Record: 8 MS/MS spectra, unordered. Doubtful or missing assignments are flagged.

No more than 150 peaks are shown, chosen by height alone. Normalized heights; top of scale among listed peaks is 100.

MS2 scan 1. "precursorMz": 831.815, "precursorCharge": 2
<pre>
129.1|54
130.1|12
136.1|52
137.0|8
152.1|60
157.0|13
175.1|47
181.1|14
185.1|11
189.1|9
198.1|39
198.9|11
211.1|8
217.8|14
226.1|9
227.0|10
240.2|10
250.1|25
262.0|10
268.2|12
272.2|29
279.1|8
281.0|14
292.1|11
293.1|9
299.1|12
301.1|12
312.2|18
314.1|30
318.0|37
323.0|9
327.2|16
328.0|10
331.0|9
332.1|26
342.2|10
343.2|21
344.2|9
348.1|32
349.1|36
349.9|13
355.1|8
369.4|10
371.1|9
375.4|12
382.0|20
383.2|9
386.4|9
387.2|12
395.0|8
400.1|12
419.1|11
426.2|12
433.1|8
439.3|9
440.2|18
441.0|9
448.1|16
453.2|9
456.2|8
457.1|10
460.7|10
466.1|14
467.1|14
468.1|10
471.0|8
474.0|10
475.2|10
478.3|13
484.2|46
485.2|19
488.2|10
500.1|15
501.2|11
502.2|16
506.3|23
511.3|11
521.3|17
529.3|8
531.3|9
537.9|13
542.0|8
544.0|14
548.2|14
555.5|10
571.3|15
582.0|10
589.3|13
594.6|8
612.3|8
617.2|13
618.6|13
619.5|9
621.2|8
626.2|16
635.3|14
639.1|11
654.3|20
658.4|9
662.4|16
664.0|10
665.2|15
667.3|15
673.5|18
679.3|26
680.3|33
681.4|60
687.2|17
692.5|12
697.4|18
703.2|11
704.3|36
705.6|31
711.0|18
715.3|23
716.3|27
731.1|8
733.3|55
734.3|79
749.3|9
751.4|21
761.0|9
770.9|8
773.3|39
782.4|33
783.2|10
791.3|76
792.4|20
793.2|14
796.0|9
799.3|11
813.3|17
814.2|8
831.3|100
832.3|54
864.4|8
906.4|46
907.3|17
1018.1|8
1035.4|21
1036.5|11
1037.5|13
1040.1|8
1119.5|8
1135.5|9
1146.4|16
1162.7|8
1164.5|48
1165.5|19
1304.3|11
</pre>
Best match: none found

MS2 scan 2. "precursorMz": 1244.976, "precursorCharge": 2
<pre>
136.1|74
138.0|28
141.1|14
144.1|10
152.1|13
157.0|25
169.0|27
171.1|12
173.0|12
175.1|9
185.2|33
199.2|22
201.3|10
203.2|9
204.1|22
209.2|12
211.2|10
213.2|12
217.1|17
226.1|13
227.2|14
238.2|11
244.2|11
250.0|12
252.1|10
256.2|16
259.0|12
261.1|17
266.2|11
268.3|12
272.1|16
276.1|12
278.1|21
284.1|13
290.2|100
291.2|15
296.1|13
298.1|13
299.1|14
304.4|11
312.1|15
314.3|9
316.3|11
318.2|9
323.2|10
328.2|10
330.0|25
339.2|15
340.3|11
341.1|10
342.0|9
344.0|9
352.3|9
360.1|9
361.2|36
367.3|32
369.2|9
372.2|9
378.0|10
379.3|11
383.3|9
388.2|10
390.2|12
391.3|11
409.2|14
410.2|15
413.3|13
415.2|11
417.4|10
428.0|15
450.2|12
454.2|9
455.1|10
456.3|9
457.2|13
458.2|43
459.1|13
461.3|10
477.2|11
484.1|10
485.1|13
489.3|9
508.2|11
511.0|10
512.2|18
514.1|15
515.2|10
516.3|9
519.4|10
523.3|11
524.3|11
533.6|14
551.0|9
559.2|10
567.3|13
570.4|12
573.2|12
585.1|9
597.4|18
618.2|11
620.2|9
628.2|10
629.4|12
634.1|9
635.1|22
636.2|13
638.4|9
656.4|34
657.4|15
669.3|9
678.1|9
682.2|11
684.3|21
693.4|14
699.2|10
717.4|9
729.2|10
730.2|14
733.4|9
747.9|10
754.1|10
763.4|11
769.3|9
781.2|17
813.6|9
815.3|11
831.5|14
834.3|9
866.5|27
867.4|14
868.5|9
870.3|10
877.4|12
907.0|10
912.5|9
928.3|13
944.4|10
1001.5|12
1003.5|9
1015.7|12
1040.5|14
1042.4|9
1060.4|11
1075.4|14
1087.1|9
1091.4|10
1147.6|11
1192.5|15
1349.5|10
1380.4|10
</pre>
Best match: no confident match

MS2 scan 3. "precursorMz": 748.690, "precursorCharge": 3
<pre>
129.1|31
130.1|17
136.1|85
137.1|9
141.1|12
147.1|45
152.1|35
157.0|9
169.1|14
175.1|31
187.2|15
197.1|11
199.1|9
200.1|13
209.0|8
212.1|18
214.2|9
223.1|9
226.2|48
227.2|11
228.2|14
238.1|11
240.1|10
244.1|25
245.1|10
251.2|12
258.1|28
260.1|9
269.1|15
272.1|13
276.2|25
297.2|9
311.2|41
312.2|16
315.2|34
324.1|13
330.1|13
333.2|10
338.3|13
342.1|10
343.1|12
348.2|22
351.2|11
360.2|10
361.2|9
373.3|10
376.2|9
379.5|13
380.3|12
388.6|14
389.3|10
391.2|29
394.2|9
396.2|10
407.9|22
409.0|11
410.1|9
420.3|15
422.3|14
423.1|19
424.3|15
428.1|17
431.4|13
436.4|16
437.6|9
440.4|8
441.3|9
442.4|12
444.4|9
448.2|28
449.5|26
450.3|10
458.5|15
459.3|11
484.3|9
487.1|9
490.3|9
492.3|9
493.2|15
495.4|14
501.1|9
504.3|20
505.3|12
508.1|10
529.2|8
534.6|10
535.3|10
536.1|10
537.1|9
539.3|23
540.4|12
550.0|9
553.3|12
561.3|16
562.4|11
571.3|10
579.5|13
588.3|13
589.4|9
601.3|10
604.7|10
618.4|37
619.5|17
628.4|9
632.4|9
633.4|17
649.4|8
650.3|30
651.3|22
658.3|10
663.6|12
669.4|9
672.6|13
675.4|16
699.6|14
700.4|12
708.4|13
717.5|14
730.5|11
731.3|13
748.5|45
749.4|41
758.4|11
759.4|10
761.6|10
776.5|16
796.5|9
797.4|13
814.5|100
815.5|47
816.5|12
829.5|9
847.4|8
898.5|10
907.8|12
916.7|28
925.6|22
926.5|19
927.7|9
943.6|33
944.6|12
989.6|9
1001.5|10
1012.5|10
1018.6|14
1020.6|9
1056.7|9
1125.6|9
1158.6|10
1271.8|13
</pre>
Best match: SSS[+79.9663]APNVHINTIEPVNIDEK
ID confidence: 0.70
Lower-ranked matches: SS[+79.9663]SAPNVHINTIEPVNIDEK, 0.15; S[+79.9663]SSAPNVHINTIEPVNIDEK, 0.10
Fragment annotation (best match): 147.1: y1 | 276.2: y2 | 391.2: y3 | 504.3: y4 | 618.4: y5 | 717.5: y6 | 814.5: y7 | 943.6: y8 | 579.5: y10^2 | 1271.8: y11 | 761.6: y13^2 | 916.7: y16^2 | 175.1: b2 | 342.1: b3 | 129.1: y1-H2O | 258.1: y2-H2O | 601.3: y5-NH3 | 796.5: y7-H2O | 797.4: y7-NH3 | 157.0: b2-H2O | 244.1: b3-H3PO4 | 315.2: b4-H3PO4 | 495.4: b10-H3PO4^2 | 619.5: y5 13C | 815.5: y7 13C | 944.6: y8 13C

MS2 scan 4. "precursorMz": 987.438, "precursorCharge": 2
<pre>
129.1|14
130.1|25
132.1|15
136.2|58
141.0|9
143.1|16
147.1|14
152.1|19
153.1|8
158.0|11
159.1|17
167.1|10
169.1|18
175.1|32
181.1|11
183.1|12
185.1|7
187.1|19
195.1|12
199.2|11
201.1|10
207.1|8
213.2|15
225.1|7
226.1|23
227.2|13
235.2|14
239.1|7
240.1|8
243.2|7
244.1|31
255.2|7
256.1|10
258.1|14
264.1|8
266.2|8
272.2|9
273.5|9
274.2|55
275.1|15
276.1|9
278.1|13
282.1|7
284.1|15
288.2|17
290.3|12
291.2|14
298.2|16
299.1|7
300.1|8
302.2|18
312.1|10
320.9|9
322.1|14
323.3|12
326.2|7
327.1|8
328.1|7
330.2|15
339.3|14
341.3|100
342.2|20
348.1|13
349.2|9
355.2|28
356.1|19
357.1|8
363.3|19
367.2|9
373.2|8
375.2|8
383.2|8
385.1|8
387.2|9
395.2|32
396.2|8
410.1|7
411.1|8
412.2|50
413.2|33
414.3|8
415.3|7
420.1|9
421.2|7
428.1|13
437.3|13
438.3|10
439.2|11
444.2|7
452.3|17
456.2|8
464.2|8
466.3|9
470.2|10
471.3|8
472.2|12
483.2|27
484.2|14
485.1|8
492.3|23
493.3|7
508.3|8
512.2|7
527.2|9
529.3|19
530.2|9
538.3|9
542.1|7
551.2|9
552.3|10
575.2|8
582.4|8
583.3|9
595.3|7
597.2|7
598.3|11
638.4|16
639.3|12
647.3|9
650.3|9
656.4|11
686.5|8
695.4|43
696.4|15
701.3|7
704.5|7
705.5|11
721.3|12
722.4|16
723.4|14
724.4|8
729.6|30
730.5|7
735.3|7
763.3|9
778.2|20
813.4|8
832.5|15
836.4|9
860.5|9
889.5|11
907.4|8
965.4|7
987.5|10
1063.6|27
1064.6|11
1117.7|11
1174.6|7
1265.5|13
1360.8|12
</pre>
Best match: S[+79.9663]AT[+79.9663]PPPAEPASLPQEPPK
ID confidence: 0.95
Elemental formula: C81H130N20O33P2; Bond coverage: 11 of 17; Order taken from the database: S1-A2, P6-E8, P9-L12
Fragment annotation: 147.1: y1 | 244.1: y2 | 341.3: y3 | 470.2: y4 | 598.3: y5 | 695.4: y6 | 1063.6: y10 | 1360.8: y13 | 729.6: y14^2 | 778.2: y15^2 | 239.1: b2 | 420.1: b3 | 129.1: y1-H2O | 130.1: y1-NH3 | 226.1: y2-H2O | 452.3: y4-H2O | 1174.6: y11-H2O | 141.0: b2-H3PO4 | 322.1: b3-H3PO4 | 813.4: b8-H3PO4 | 696.4: y6 13C | 1064.6: y10 13C

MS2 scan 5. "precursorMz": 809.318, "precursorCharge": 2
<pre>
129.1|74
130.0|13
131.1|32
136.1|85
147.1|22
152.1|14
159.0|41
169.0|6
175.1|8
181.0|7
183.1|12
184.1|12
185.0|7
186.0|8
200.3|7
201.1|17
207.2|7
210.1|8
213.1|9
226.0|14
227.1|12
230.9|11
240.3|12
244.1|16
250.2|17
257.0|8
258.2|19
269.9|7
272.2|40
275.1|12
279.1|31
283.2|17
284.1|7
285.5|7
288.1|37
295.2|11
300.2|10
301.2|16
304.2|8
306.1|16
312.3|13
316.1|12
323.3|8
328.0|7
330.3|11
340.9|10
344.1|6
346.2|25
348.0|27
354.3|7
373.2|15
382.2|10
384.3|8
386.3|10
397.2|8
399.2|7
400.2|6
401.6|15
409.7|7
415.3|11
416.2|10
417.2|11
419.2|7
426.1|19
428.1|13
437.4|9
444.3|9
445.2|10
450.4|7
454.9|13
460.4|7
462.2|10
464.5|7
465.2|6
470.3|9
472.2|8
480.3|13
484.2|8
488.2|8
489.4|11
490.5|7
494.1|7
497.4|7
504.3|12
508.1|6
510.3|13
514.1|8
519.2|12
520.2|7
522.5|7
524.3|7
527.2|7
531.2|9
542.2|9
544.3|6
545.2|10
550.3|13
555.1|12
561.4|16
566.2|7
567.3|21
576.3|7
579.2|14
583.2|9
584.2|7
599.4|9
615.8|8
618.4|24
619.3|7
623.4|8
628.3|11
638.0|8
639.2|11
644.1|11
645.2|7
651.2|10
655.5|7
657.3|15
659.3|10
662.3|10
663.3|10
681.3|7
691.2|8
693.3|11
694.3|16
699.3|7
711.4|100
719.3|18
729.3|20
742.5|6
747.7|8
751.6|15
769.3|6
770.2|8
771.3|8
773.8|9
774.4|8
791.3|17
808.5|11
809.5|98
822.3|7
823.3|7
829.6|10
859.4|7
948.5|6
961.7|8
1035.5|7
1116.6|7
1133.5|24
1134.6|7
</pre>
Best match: SAEVDS[+79.9663]DDTGGSAAQK
ID confidence: 0.98
Elemental formula: C59H97N18O33P; Bond coverage: 10 of 15; Order taken from the database: S1-A2, V4-D8
Fragment annotation: 147.1: y1 | 275.1: y2 | 346.2: y3 | 417.2: y4 | 504.3: y5 | 561.4: y6 | 618.4: y7 | 719.3: y8 | 159.0: b2 | 288.1: b3 | 129.1: y1-H2O | 258.2: y2-NH3 | 399.2: y4-H2O | 544.3: y6-NH3 | 1133.5: y12-H3PO4 | 681.3: y14-H3PO4^2 | 484.2: b5-H2O | 651.2: b6-H2O | 131.1: a2 | 619.3: y7 13C | 1134.6: y12-H3PO4 13C

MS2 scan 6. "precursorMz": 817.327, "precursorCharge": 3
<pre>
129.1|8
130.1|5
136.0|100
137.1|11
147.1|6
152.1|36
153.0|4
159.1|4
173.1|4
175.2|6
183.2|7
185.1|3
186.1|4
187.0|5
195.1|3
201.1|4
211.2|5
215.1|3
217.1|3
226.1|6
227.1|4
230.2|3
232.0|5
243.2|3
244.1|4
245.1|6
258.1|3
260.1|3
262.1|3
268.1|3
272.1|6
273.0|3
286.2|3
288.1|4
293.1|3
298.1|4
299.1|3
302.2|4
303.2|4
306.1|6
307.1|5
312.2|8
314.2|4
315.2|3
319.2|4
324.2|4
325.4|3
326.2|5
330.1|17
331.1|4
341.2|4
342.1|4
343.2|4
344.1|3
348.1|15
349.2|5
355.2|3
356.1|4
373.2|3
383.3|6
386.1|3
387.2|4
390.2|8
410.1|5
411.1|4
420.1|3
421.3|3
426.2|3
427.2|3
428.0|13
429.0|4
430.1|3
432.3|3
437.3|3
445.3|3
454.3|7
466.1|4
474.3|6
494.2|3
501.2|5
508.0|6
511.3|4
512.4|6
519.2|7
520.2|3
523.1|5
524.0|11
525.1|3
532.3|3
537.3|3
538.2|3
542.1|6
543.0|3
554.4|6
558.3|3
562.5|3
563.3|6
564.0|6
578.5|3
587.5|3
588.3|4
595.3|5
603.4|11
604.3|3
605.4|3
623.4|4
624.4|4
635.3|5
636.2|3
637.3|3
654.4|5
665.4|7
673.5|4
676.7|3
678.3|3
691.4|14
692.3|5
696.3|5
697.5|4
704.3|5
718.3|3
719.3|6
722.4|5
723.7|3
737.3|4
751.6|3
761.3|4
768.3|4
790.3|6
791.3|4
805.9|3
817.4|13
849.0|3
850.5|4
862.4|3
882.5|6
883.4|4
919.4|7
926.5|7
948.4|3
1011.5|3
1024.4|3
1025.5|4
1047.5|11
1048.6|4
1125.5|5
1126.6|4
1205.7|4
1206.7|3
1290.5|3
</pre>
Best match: RDS[+79.9663]LTS[+79.9663]PEDELGAEVGDEAGDK
ID confidence: 0.70
Lower-ranked matches: RDS[+79.9663]LT[+79.9663]SPEDELGAEVGDEAGDK, 0.15; RDSLT[+79.9663]S[+79.9663]PEDELGAEVGDEAGDK, 0.10
Fragment annotation (best match): 147.1: y1 | 262.1: y2 | 319.2: y3 | 390.2: y4 | 519.2: y5 | 691.4: y7 | 790.3: y8 | 919.4: y9 | 1047.5: y11 | 272.1: b2 | 1290.5: b10 | 454.3: b4-H3PO4 | 948.4: b8-H3PO4 | 524.0: b8^2 or y11^2 | 692.3: y7 13C | 791.3: y8 13C | 1048.6: y11 13C

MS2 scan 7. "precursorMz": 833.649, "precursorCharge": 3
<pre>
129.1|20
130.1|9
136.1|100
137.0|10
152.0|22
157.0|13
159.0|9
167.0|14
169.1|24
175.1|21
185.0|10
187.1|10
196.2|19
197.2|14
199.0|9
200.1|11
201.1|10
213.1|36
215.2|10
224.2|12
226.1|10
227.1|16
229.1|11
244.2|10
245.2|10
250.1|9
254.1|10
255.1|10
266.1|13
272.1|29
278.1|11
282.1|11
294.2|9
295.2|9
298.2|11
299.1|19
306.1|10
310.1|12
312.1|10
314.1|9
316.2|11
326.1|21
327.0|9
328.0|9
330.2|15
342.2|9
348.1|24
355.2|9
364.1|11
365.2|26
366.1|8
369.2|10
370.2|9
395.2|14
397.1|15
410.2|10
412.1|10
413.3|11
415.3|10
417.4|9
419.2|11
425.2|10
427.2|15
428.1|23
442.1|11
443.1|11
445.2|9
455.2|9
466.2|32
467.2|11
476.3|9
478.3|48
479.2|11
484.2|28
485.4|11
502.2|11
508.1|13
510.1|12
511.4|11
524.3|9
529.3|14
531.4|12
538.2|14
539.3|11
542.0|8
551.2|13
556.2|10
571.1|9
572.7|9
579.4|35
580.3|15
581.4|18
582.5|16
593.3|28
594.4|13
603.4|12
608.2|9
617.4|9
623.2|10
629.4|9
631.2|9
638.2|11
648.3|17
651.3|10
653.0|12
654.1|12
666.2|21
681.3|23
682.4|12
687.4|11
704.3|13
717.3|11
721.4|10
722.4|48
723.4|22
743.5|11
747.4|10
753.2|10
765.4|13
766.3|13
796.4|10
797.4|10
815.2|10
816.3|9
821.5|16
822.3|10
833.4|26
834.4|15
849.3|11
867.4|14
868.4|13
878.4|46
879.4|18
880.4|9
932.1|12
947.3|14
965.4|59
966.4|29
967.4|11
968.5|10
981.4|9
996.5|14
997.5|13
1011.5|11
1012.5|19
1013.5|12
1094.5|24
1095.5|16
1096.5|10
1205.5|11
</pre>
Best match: SS[+79.9663]DPDLS[+79.9663]VNSDQESGVEDLSCR
ID confidence: 0.35
Lower-ranked matches: S[+79.9663]SDPDLS[+79.9663]VNSDQESGVEDLSCR, 0.20; SS[+79.9663]DPDLSVNS[+79.9663]DQESGVEDLSCR, 0.20; S[+79.9663]SDPDLSVNS[+79.9663]DQESGVEDLSCR, 0.10
Fragment annotation (best match): 175.1: y1 | 278.1: y2 | 365.2: y3 | 478.3: y4 | 593.3: y5 | 722.4: y6 | 821.5: y7 | 878.4: y8 | 965.4: y9 | 1094.5: y10 | 1011.5: b18^2 | 272.1: b3-H3PO4 | 369.2: b4-H3PO4 | 227.1: a2 | 366.1: y3 13C | 479.2: y4 13C | 594.4: y5 13C | 723.4: y6 13C | 822.3: y7 13C | 879.4: y8 13C | 966.4: y9 13C | 1095.5: y10 13C

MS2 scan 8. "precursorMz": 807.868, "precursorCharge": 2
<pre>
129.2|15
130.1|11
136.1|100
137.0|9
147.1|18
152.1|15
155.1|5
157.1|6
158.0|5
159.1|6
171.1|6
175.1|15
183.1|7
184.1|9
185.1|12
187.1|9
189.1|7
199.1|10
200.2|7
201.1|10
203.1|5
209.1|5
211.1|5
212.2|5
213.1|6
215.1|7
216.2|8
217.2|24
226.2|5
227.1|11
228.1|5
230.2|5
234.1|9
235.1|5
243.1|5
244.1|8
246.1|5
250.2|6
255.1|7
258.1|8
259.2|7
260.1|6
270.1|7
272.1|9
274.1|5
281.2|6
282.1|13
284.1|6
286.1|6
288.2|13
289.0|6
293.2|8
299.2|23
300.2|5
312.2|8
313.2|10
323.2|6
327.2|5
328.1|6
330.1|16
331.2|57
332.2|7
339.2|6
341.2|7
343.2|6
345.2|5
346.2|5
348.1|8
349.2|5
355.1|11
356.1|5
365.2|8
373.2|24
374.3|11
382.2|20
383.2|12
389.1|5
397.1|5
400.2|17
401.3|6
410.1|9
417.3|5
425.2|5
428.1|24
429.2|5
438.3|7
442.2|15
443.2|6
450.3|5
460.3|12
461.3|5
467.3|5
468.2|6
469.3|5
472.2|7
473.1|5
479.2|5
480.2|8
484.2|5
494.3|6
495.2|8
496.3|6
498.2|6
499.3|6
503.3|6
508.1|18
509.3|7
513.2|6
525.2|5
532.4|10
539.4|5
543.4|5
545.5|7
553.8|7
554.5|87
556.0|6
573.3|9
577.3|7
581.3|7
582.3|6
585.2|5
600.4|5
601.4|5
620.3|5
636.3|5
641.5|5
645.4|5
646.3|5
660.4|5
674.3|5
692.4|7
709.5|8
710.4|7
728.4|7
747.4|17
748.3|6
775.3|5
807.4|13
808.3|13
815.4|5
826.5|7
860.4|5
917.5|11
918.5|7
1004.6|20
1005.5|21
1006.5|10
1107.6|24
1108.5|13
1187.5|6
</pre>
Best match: S[+79.9663]NDTLSGISSIEPSK
ID confidence: 0.70
Lower-ranked matches: SNDT[+79.9663]LSGISSIEPSK, 0.25
Fragment annotation (best match): 147.1: y1 | 234.1: y2 | 331.2: y3 | 460.3: y4 | 573.3: y5 | 660.4: y6 | 747.4: y7 | 860.4: y8 | 917.5: y9 | 1004.6: y10 | 282.1: b2 | 397.1: b3 | 498.2: b4 | 129.2: y1-H2O | 216.2: y2-H2O | 217.2: y2-NH3 | 313.2: y3-H2O | 442.2: y4-H2O | 184.1: b2-H3PO4 | 299.2: b3-H3PO4 | 400.2: b4-H3PO4 | 480.2: b4-H2O | 600.4: b6-H3PO4 | 401.3: b4-H3PO4 13C | 748.3: y7 13C | 918.5: y9 13C

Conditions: The sample was prepared from Mus musculus. Measurements were performed with Orbitrap Fusion Lumos as the instrument. Expect fragment mass errors of up to 0.5 m/z.